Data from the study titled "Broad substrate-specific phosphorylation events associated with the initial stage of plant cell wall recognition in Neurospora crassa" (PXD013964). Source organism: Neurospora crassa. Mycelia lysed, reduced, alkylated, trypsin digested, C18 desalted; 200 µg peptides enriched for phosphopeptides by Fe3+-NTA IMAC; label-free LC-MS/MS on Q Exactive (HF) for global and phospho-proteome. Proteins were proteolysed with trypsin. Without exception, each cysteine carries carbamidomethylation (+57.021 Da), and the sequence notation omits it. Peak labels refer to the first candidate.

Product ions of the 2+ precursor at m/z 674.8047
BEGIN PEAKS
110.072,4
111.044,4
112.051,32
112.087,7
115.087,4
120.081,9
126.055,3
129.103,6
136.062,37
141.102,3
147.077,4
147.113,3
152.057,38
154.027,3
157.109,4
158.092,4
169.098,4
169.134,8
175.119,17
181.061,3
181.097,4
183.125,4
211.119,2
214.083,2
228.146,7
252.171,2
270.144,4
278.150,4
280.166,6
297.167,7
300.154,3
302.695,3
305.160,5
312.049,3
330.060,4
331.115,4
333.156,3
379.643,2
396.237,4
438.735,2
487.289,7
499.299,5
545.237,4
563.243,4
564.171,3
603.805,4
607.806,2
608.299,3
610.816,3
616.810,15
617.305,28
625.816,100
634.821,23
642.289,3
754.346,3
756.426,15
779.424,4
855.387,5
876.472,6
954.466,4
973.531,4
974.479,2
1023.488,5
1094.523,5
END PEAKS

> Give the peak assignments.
[(175.119, "y1"), (754.346, "y7"), (855.387, "y8"), (954.466, "y9"), (228.146, "b2"), (157.109, "y1-18"), (158.092, "y1-17"), (305.160, "y2-17"), (1023.488, "y10-98"), (1094.523, "y11-98"), (211.119, "b2-17"), (297.167, "b3-98"), (396.237, "b4-98"), (625.816, "p-98^2+"), (112.087, "immonium R-17"), (120.081, "immonium F")]

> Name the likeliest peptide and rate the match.
RAS(ph)VTSNGSSFR, 99%